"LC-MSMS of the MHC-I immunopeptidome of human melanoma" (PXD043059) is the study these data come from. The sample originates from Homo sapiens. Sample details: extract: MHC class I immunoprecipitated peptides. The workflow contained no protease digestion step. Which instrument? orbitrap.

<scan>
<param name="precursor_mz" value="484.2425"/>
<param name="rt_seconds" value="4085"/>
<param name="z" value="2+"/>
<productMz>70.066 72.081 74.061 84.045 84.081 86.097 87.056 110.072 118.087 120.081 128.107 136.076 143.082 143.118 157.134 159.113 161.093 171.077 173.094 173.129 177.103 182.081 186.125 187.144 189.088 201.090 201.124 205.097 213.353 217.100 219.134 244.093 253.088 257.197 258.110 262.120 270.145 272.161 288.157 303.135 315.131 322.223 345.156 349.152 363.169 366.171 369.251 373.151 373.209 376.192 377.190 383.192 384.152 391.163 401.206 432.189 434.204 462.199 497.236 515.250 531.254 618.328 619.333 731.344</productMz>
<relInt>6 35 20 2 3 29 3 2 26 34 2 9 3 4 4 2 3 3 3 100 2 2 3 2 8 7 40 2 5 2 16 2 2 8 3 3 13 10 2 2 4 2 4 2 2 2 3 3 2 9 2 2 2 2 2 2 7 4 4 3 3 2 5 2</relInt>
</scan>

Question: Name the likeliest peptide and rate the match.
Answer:
1) SLAEGGFSTV	99%

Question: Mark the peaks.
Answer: 72.081 -> immonium V, 74.061 -> immonium T, 84.045 -> immonium E-H2O, 86.097 -> immonium L/I, 118.087 -> y_1, 120.081 -> immonium F, 161.093 -> int ST-CO, 171.077 -> int ST-H2O, 173.094 -> int AE-CO, 173.129 -> a_2, 177.103 -> int GF-CO, 189.088 -> int ST, 201.090 -> int AE, 201.124 -> b_2, 205.097 -> int GF, 219.134 -> y_2, 244.093 -> int EGG, 258.110 -> int AEG, 262.120 -> int GGF, 272.161 -> b_3, 288.157 -> y_3-H2O, 315.131 -> int AEGG, 349.152 -> int GGFS, 373.209 -> a_4, 383.192 -> b_4-H2O, 391.163 -> int EGGF, 401.206 -> b_4, 497.236 -> b_6-H2O, 515.250 -> b_6, 731.344 -> b_8-H2O

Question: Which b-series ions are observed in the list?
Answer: b2, b3, b4 and b6.

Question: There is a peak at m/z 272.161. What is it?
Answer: The annotation at m/z 272.161 is b_3, which stands for the first 3 residues (SLA), charge 1+.